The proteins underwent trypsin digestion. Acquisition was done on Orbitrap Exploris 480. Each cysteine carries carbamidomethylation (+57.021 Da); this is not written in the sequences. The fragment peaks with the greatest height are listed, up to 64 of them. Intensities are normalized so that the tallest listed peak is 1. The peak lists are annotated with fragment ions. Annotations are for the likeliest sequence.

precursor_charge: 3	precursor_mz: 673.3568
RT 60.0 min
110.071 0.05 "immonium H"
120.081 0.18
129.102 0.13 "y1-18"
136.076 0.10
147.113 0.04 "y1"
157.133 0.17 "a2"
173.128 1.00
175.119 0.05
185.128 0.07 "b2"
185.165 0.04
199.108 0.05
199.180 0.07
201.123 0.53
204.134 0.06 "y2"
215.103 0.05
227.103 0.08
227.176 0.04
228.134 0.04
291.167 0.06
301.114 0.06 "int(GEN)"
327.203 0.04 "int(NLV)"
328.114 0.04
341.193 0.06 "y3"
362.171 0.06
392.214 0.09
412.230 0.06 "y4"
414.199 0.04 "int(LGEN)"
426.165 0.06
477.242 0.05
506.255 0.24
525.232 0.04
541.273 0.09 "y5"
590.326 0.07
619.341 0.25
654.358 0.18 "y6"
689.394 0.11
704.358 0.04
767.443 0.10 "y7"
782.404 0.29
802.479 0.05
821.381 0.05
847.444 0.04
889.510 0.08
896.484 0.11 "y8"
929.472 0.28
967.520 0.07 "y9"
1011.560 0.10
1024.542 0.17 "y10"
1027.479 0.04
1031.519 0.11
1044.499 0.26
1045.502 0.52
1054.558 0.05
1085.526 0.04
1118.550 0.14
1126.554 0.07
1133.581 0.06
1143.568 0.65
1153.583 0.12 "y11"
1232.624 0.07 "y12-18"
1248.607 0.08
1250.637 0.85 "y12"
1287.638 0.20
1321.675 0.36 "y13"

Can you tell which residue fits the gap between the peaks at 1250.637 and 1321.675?
The observed gap, 71.038, agrees with the residue mass of alanine (A), 71.037.

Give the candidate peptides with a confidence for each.
ALGENLVAPEGAEIIEAHGK
Certainty: confident
Other possibilities: none

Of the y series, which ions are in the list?
y1, y2, y3, y4, y5, y6, y7, y8, y9, y10, y11, y12 and y13.

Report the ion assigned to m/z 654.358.
Peak at m/z 654.358, assigned y6: the last 6 residues (IEAHGK), charge 1+.